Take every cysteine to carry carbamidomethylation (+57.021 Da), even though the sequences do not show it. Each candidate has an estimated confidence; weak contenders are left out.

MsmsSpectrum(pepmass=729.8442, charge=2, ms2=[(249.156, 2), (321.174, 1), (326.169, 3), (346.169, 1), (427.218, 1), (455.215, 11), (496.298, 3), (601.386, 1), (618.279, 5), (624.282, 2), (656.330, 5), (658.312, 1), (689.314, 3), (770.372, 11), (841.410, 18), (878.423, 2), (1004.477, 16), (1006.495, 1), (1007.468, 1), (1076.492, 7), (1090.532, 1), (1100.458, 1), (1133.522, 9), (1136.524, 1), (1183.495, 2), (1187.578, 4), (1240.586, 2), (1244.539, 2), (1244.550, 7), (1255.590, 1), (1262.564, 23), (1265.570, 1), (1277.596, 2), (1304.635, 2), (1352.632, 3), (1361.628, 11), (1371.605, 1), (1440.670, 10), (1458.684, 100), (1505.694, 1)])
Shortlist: {"PVEEYANCHLAR": "99%"}
Theoretical neutral mass: 1457.6721 Da; Explained intensity: 81%; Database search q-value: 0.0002; Protein match: Serotransferrin (TF, P02787); Location: 589-600; Species: Homo sapiens; Precursor neutral mass: 1457.674 Da
Identified fragments: y4 = 496.298, y5 = 656.330, y6 = 770.372, y7 = 841.410, y8 = 1004.477, y9 = 1133.522, y10 = 1262.564, y11 = 1361.628, b3 = 326.169, b4 = 455.215, b5 = 618.279, b6 = 689.314, b9 = 1100.458, y10-H2O = 1244.550, a4 = 427.218, precursor = 1458.684

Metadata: The biological material was derived from Homo sapiens. Protease used: trypsin. Run on timsTOF Pro. Fragments with a clear isotope pattern were recalculated as singly charged ions.